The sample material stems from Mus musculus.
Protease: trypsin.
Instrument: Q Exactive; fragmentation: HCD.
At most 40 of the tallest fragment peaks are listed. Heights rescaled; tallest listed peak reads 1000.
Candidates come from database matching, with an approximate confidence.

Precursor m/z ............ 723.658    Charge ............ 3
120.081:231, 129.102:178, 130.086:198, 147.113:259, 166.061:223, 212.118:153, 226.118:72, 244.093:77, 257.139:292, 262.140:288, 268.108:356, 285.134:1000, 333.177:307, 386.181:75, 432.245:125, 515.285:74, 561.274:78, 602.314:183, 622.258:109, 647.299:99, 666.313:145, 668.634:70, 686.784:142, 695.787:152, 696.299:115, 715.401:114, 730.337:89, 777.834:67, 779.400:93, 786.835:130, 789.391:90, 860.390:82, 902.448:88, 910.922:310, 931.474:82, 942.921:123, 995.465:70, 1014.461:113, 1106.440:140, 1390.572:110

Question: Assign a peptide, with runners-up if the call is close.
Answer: FHTVRDEEC(+57.02)SELSM(+15.99)VADK
Confidence: 99%
Next best: n/a

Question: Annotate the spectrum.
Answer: 147.113 -> y1 | 262.140 -> y2 | 333.177 -> y3 | 432.245 -> y4 | 666.313 -> y6 | 779.400 -> y7 | 995.465 -> y9 | 942.921 -> y16²⁺ | 285.134 -> b2 | 386.181 -> b3 | 1014.461 -> b8 | 1390.572 -> b11 | 695.787 -> b11²⁺ | 129.102 -> y1-H2O | 130.086 -> y1-NH3 | 515.285 -> y5-CH4SO | 561.274 -> y5-H2O | 602.314 -> y6-CH4SO | 715.401 -> y7-CH4SO | 931.474 -> y9-CH4SO | 910.922 -> y16-CH4SO²⁺ | 622.258 -> b10-H2O²⁺ | 686.784 -> b11-H2O²⁺ | 786.835 -> b13-H2O²⁺ | 257.139 -> a2 | 120.081 -> immonium F